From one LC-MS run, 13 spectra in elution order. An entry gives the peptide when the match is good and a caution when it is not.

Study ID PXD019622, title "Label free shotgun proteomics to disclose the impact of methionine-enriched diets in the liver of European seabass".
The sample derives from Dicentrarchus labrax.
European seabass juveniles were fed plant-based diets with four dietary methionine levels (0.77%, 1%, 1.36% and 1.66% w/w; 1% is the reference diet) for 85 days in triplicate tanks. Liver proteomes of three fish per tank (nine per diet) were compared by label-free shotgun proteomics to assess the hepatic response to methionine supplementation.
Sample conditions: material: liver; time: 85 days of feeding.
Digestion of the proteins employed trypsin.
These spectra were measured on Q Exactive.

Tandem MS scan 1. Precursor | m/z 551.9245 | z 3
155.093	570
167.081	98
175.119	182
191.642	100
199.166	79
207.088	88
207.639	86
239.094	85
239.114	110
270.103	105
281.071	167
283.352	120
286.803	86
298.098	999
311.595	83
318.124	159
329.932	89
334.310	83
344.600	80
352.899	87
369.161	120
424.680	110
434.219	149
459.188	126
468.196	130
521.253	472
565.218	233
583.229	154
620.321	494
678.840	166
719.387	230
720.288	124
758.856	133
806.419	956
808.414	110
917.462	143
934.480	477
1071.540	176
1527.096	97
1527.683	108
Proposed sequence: HC(+57.02)PSTHQSVVSVC(+57.02)R
Confidence: confident, 99%
Alternative assignments: none in contention
Modifications: carbamidomethylation on C2 and carbamidomethylation on C13 | Formula: C66H108N24O22S2 | Bonds covered: 10 of 13 | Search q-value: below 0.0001 | From protein: Glycogen debranching enzyme (agla, A0A8C4DB78) | Taxon: Dicentrarchus labrax
Peak labels:
  175.119 y1
  239.114 TH internal
  270.103 a2
  298.098 b2
  318.124 y2-NH3
  424.680 b7²⁺
  434.219 y3
  459.188 b8-H2O²⁺
  468.196 b8²⁺
  521.253 y4
  565.218 b5-H2O
  583.229 b5
  620.321 y5
  678.840 y12²⁺
  719.387 y6
  720.288 b6
  758.856 y13²⁺
  806.419 y7
  917.462 y8-NH3
  934.480 y8
  1071.540 y9

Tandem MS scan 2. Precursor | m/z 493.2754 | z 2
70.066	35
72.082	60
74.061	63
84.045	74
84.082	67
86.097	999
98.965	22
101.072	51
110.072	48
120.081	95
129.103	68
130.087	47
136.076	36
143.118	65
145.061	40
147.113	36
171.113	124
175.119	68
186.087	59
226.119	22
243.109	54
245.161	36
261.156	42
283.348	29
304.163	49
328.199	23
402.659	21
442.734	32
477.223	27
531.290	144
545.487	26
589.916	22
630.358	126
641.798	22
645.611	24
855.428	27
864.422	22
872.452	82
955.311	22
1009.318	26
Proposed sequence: IGGQVNLER
Confidence: confident, 99%
Alternative assignments: none in contention
Modifications: none | Formula: C41H72N14O14 | Bonds covered: 6 of 8 | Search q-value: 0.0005 | From protein: RNA helicase (dhx58, A0A8C4NUI7) | Taxon: Dicentrarchus labrax
Peak labels:
  72.082 immonium V
  84.045 immonium E-H2O
  86.097 immonium L/I
  101.072 immonium Q
  143.118 a2
  171.113 b2
  175.119 y1
  186.087 GQ internal
  243.109 GGQ internal
  304.163 y2
  531.290 y4
  630.358 y5
  855.428 y8-NH3
  872.452 y8

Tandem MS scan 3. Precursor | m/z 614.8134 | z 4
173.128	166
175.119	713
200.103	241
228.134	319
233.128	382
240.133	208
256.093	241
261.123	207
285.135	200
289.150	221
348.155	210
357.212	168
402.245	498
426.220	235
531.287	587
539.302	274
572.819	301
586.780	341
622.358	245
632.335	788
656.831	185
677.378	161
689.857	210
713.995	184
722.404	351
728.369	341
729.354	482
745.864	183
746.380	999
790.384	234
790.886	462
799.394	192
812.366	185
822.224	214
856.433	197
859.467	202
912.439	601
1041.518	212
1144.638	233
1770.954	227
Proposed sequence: DGTQKPLYHHFTTAINTENIR
Confidence: probable, 90%
Alternative assignments: none in contention
Modifications: none | Formula: C108H166N32O34 | Bonds covered: 6 of 20 | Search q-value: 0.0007
Peak labels:
  175.119 y1
  228.134 IN internal
  256.093 b3-H2O
  285.135 HF internal
  402.245 y3
  531.287 y4
  632.335 y5
  729.354 y6-NH3
  746.380 y6
  790.384 b14-H2O²⁺
  790.886 b14-NH3²⁺
  799.394 b14²⁺
  859.467 y7

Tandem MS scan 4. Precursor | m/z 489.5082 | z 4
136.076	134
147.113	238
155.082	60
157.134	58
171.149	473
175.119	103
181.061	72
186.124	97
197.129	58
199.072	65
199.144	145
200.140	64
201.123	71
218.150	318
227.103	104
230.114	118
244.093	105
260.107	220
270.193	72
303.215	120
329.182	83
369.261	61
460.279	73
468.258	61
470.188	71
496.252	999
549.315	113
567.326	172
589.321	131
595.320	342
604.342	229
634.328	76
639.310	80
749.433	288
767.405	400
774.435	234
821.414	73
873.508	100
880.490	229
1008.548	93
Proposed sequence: EDLRVPENEVGKEIEAK
Confidence: probable, 90%
Alternative assignments: none in contention
Modifications: none | Formula: C83H139N23O31 | Bonds covered: 6 of 16 | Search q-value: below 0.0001 | From protein: Eukaryotic translation initiation factor 5A (A0A8C4F0L8) | Taxon: Dicentrarchus labrax
Peak labels:
  147.113 y1
  186.124 GK internal
  197.129 VP internal
  200.140 y2-H2O
  201.123 y2-NH3
  218.150 y2
  227.103 PE internal
  244.093 EN internal
  270.193 LR internal
  329.182 y3-H2O
  369.261 LRV internal
  460.279 y4
  470.188 PENE internal
  496.252 b4-H2O
  589.321 y5
  595.320 b5-H2O
  774.435 y7
  821.414 b7-H2O
  873.508 y8

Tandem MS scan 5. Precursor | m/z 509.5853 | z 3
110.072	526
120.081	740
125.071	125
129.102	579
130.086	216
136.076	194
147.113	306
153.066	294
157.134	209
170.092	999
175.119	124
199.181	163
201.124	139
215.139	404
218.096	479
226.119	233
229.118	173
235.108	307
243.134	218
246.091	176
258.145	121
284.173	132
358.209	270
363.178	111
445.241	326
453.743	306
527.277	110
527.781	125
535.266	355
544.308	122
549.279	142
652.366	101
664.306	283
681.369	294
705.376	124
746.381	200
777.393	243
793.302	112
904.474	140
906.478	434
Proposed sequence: NMLDFPQHVSPNK
Confidence: confident, 99%
Alternative assignments: none in contention
Modifications: none | Formula: C67H103N19O20S | Bonds covered: 8 of 12 | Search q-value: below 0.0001 | From protein: Thimet oligopeptidase (thop1, A0A8C4EC02) | Taxon: Dicentrarchus labrax
Peak labels:
  110.072 immonium H
  120.081 immonium F
  129.102 y1-H2O
  130.086 y1-NH3
  147.113 y1
  201.124 LD-CO internal
  218.096 a2
  226.119 PQ internal
  229.118 LD internal
  246.091 b2
  358.209 y3
  363.178 PQH internal
  445.241 y4
  453.743 y8²⁺
  527.277 y9²⁺
  527.781 y9²⁺ iso1
  544.308 y5
  549.279 PQHVS internal
  681.369 y6
  906.478 y8

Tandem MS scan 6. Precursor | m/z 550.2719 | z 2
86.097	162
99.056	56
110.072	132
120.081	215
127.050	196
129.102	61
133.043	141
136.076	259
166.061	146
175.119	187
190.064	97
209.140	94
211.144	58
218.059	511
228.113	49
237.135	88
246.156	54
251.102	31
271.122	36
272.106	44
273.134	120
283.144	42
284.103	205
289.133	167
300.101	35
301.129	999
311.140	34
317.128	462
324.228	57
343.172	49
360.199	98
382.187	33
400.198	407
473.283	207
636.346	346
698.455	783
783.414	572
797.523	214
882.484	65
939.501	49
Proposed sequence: C(+57.02)GVFYLNAR
Confidence: confident, 99%
Alternative assignments: none in contention
Modifications: carbamidomethylation on C1 | Formula: C49H74N14O13S | Bonds covered: 8 of 8 | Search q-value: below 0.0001 | From protein: Thioredoxin reductase 1, cytoplasmic (LOC127358961, A0A8P4K6V0) | Taxon: Dicentrarchus labrax
Peak labels:
  86.097 immonium L/I
  120.081 immonium F
  133.043 a1
  136.076 immonium Y
  175.119 y1
  190.064 a2
  218.059 b2
  246.156 y2
  283.144 FY-CO internal
  289.133 a3
  311.140 FY internal
  317.128 b3
  343.172 y3-NH3
  360.199 y3
  473.283 y4
  636.346 y5
  783.414 y6
  882.484 y7
  939.501 y8

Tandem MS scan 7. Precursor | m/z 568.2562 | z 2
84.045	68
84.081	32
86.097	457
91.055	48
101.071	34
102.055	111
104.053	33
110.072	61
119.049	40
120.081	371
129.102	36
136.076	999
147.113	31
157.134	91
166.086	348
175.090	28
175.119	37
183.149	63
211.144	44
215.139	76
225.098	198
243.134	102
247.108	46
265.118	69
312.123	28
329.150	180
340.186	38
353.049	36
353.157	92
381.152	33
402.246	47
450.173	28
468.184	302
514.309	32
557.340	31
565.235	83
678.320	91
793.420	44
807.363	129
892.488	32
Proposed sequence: SHQDPIEYF
Confidence: confident, 99%
Alternative assignments: none in contention
Modifications: none | Formula: C52H70N12O17 | Bonds covered: 7 of 8 | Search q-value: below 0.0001
Peak labels:
  84.045 immonium E-H2O
  86.097 immonium L/I
  101.071 immonium Q
  102.055 immonium E
  110.072 immonium H
  120.081 immonium F
  136.076 immonium Y
  166.086 y1
  183.149 PI-CO internal
  211.144 PI internal
  215.139 IE-CO internal
  225.098 b2
  243.134 IE internal
  329.150 y2
  340.186 PIE internal
  353.157 b3
  381.152 HQD internal
  450.173 b4-H2O
  468.184 b4
  565.235 b5
  678.320 b6
  807.363 b7

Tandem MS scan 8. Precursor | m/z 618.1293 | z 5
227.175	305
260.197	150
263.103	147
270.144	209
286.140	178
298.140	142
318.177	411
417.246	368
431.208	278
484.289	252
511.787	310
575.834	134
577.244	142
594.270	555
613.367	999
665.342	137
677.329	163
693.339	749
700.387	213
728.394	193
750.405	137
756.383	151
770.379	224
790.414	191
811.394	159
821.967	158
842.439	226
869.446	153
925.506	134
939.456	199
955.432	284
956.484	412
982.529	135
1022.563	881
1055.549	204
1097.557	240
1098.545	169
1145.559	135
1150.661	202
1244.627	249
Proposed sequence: KGNMYVFDIVDRDGNLVKPAEIQSHLK
Confidence: probable, 90%
Alternative assignments: none in contention
Modifications: none | Formula: C137H220N38O41S | Bonds covered: 10 of 26 | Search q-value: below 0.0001 | From protein: Carnitine O-palmitoyltransferase 2, mitochondrial (cpt2, A0A8C4GJM7) | Taxon: Dicentrarchus labrax
Peak labels:
  260.197 y2
  263.103 FD internal
  298.140 PAE internal
  417.246 y11³⁺
  431.208 b4
  484.289 y4
  511.787 y9²⁺
  575.834 y10²⁺
  577.244 b5-NH3
  594.270 b5
  665.342 a6
  693.339 b6
  925.506 y8
  955.432 b8
  1022.563 y9
  1150.661 y10
Probable second peptide in the scan: LITSVADVVNNDPVVGNK [z=3] - b2 227.175, y3 318.177, y6 613.367, b7 700.387, y7 728.394, y8 842.439, y9 956.484, y10 1055.549

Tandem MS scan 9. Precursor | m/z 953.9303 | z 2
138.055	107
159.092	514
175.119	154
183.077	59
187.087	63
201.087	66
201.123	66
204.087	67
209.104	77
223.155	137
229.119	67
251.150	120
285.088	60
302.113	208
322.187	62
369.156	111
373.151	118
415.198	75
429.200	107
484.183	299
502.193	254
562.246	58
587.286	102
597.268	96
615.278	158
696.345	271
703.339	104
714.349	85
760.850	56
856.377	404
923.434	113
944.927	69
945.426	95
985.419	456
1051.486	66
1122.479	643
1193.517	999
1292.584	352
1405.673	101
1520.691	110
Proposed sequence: EAWDLVAHEC(+57.02)PNYFR
Confidence: confident, 99%
Alternative assignments: none in contention
Modifications: carbamidomethylation on C10 | Formula: C86H119N23O25S | Bonds covered: 11 of 14 | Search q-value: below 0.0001 | From protein: Aldo-keto reductase family 7, member A3 (aflatoxin aldehyde reductase) (akr7a3, A0A8P4GHN6) | Taxon: Dicentrarchus labrax
Peak labels:
  159.092 immonium W
  175.119 y1
  183.077 b2-H2O
  201.087 b2
  201.123 DL-CO internal
  209.104 AH internal
  229.119 DL internal
  302.113 WD internal
  322.187 y2
  369.156 b3-H2O
  373.151 AWD internal
  415.198 WDL internal
  484.183 b4-H2O
  502.193 b4
  587.286 a5
  597.268 y9²⁺
  615.278 b5
  696.345 y5
  703.339 y11²⁺
  714.349 b6
  760.850 y12²⁺
  856.377 y6
  944.927 p-H2O²⁺
  945.426 p-NH3²⁺
  985.419 y7
  1051.486 b9
  1122.479 y8
  1193.517 y9
  1292.584 y10
  1405.673 y11
  1520.691 y12

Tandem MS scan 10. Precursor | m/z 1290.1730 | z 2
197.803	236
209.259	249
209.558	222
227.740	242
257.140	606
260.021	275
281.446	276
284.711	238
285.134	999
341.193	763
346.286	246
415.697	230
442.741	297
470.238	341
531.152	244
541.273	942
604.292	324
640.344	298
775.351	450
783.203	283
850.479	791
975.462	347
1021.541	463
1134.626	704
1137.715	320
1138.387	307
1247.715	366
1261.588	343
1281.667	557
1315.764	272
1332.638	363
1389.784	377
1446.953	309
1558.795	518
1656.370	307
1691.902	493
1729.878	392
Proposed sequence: HFATFGNLSTNAAILGNPLVAEHGK
Confidence: confident, 99%
Alternative assignments: none in contention
Modifications: none | Formula: C116H179N33O34 | Bonds covered: 15 of 24 | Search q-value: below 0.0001
Peak labels:
  257.140 a2
  285.134 b2
  341.193 y3
  470.238 y4
  541.273 y5
  604.292 b5
  640.344 y6
  775.351 b7
  850.479 y8
  975.462 b9
  1021.541 y10
  1134.626 y11
  1247.715 y12
  1261.588 b12
  1281.667 p-NH3²⁺
  1332.638 b13
  1389.784 y14
  1558.795 b15
  1691.902 y17
  1729.878 b17

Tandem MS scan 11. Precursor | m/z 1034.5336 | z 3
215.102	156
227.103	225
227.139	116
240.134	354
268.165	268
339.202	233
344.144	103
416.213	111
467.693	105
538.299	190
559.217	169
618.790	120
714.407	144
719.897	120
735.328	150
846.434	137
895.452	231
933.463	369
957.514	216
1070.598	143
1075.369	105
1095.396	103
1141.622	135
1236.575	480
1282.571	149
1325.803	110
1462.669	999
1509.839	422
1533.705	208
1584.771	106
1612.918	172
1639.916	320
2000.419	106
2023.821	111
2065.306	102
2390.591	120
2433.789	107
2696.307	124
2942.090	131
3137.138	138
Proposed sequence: PAVLTSRPQTGLSFLAPEPEDLEDLYSR
Confidence: possible, 60%
Alternative assignments: none in contention
Peak labels:
  268.165 b3
  538.299 y4
  618.790 y10²⁺
  895.452 y7
  1236.575 y10
  1462.669 y12
  1533.705 y13
  1639.916 b16

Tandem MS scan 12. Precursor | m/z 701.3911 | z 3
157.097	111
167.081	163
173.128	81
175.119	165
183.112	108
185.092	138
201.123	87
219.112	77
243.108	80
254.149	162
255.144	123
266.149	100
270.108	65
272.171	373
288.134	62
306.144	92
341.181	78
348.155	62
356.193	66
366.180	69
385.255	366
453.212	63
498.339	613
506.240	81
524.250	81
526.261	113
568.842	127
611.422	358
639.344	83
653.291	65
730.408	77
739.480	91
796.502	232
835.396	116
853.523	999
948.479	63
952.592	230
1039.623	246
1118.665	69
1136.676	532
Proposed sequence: ISAFFAESLPSVGGQIILPR
Confidence: confident, 99%
Alternative assignments: none in contention
Modifications: none | Formula: C98H156N24O27 | Bonds covered: 12 of 19 | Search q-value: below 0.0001 | From protein: 5-phosphohydroxy-L-lysine phospho-lyase (phykpl, A0A8C4FHC4) | Taxon: Dicentrarchus labrax
Peak labels:
  157.097 VG internal
  167.081 PS-H2O internal
  173.128 a2
  175.119 y1
  183.112 b2-H2O
  185.092 PS internal
  201.123 b2
  219.112 AF internal
  243.108 GGQ internal
  254.149 b3-H2O
  255.144 y2-NH3
  272.171 y2
  288.134 SAF-H2O internal
  306.144 SAF internal
  341.181 PSVG internal
  348.155 FAE internal
  356.193 GGQI internal
  366.180 AFF internal
  385.255 y3
  453.212 SAFF internal
  498.339 y4
  526.261 PSVGGQ internal
  568.842 y11²⁺
  611.422 y5
  739.480 y6
  796.502 y7
  835.396 b8-H2O
  853.523 y8
  948.479 b9-H2O
  952.592 y9
  1039.623 y10
  1118.665 y11-H2O
  1136.676 y11

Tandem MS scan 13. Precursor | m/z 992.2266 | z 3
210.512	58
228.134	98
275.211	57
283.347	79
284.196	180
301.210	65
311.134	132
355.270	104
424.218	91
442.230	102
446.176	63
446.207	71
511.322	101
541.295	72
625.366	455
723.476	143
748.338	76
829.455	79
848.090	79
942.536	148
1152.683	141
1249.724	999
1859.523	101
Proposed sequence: IVAVIGAVVDVQFDEGLPPILNALEVAGR
Confidence: possible, 60%
Alternative assignments: none in contention
Peak labels:
  228.134 VQ internal
  284.196 b3
  442.230 VDVQ internal
  625.366 y12²⁺
  723.476 b8
  829.455 y8
  942.536 y9
  1152.683 y11
  1249.724 y12